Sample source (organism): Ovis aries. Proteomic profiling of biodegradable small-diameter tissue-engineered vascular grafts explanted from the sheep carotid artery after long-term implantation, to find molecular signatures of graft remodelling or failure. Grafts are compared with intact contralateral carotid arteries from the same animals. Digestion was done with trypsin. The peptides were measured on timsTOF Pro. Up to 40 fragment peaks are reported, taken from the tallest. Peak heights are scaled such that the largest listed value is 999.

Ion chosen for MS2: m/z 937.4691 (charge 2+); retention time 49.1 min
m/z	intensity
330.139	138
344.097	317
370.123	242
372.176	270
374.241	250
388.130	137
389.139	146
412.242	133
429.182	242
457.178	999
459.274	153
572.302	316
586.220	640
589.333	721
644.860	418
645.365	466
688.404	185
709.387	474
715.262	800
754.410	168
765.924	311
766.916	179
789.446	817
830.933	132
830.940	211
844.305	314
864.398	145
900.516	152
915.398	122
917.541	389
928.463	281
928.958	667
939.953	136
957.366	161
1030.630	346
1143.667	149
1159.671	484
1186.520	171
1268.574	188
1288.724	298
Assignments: 374.241 y3 +NLK | 589.333 y5 +TN | 688.404 y6 +V | 789.446 y7 +T | 917.541 y8 +K | 459.274 y8++ | 1030.630 y9 +L | 1159.671 y10 +E | 1288.724 y11 +E | 644.860 y11++ | 709.387 y12++ +E | 765.924 y13++ +L | 344.097 b3 +C[Pyro-carbamidomethyl]AE | 457.178 b4 +L | 586.220 b5 +E | 715.262 b6 +E | 844.305 b7 +E | 1186.520 b10 +LKT | 572.302 y5-NH3 | 900.516 y8-NH3 | 1268.574 b11-NH3 | 429.182 a4 | 928.463 precursor-H2O++ | 928.958 precursor-NH3++ | 330.139 int TNN | 372.176 int ELE | 645.365 y11++ iso1
Ranking:
1. C[Pyro-carbamidomethyl]AELEEELKTVTNNLK, probability 70%
2. anything else, probability 30%
Observed mass: 1872.924 Da